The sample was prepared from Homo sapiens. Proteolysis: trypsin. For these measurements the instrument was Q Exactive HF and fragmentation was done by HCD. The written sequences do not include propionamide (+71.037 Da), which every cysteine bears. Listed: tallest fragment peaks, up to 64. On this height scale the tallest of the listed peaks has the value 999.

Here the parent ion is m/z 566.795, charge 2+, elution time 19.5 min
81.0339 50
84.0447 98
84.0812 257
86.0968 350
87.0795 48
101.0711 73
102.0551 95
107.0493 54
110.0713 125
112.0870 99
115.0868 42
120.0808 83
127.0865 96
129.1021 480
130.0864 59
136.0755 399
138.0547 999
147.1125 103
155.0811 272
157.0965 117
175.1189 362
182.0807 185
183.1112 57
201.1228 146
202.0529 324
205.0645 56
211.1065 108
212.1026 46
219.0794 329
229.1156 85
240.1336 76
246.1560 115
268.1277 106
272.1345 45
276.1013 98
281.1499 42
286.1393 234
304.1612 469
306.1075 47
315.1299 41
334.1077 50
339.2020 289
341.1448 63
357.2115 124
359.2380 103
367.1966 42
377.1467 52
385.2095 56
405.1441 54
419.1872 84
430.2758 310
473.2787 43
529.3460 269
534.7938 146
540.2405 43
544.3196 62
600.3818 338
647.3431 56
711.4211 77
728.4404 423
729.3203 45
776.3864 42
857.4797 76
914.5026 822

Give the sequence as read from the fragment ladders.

The precursor is at m/z 566.795, its charge is 2+, and its neutral mass is 1131.575 Da.

y ions read from the C-terminal end; the starting point is water plus a proton (19.018):
y1 175.1189: +156.1011 = R
y2 246.1560: +71.0371 = A
y3 359.2380: +113.0820 = L/I
y4 430.2758: +71.0378 = A
y5 529.3460: +99.0702 = V
y6 600.3818: +71.0358 = A
y7 728.4404: +128.0586 = Q
y8 857.4797: +129.0393 = E
y9 914.5026: +57.0229 = G
The whole peptide (MH+) lies 218.08 above the last y ion, matching a gap consistent with A + M(+15.99), or M + S

b series (read from the N-terminus; start 1.007, a proton):
b2 219.0794: +218.0721 = a gap consistent with A + M(+15.99), or M + S
b3 276.1013: +57.0219 = G
b4 405.1441: +129.0428 = E

Putting the steps together: {218.0721}GEQAVALAR. This is not a full sequence. Each L may be isoleucine.

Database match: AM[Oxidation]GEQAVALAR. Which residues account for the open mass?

218.0721: AM[Oxidation], 218.073 by calculation
The whole peptide comes to 1131.571 Da, against 1131.575 measured.

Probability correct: 0.99
Annotated peaks: y(9) = 914.5026 | y(7) = 728.4404 | y(1) = 175.1189 | Imm-L/I = 86.0968 | y(6) = 600.3818 | b(2) = 219.0794 | y(4) = 430.2758 | b(2)-CH4SO = 155.0811 | y(5) = 529.3460 | p-CH4SO^2 = 534.7938 | y(2) = 246.1560 | y(3) = 359.2380 | Imm-R-NH3 = 112.0870 | b(3) = 276.1013 | Imm-E-H2O = 84.0447 | Imm-E = 102.0551 | y(7)-NH3 = 711.4211 | y(8) = 857.4797 | Imm-Q = 101.0711 | b(4)-CH4SO = 341.1448 | b(4) = 405.1441 | a(4) = 377.1467 | int(M[Oxidation]GE) = 334.1077 | b(3)-CH4SO = 212.1026 | b(6)-CH4SO = 540.2405 | int(GEQ) = 315.1299